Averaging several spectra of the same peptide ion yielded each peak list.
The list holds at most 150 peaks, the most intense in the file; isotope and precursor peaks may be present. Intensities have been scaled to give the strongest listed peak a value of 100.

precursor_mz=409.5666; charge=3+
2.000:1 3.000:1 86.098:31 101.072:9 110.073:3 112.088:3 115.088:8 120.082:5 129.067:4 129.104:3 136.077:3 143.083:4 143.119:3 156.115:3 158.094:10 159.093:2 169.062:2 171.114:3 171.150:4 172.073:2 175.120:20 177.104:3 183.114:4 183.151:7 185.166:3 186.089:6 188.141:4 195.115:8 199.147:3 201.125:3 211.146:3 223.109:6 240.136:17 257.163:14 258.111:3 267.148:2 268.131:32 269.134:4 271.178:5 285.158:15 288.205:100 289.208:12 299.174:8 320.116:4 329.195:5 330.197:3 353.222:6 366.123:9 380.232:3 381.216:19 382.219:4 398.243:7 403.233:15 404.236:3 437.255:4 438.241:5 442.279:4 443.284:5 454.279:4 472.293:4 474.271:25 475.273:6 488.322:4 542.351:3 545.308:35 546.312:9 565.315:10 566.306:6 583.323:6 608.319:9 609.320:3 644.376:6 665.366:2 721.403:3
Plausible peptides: {"(cam)-QVIGQVAADLR": 0.99}
Elemental formula: C52H91N17O17
Monoisotopic mass: 1225.6779 Da
Explained intensity: 73%
Taxon: Escherichia coli
Order not shown by the fragments: G4-Q5
Interpreted peaks: 86.10 L/I immonium | 101.07 Q immonium | 112.09 R-NH3 immonium | 115.09 int(AA-CO) | 143.08 int(AA) | 143.12 int(IG-CO) | 158.09 a(1) | 171.11 int(IG) | 175.12 y(1) | 186.09 b(1) | 257.16 a(2) | 258.11 int(AAD) | 267.15 b(2)-H2O | 268.13 b(2)-NH3 | 269.13 b(2)-NH3 iso1 | 271.18 y(2)-NH3 | 285.16 b(2) | 288.21 y(2) | 289.21 y(2) iso1 | 299.17 int(IGQ) | 380.23 b(3)-H2O | 381.22 b(3)-NH3 | 382.22 b(3)-NH3 iso1 | 398.24 b(3) | 403.23 y(3) | 404.24 y(3) iso1 | 437.26 b(4)-H2O | 438.24 b(4)-NH3 | 474.27 y(4) | 475.27 y(4) iso1 | 545.31 y(5) | 546.31 y(5) iso1 | 565.32 b(5)-H2O | 583.32 b(5) | 644.38 y(6) | 665.37 b(6)-NH3

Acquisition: The specimen is from Escherichia coli. Fragmentation by HCD.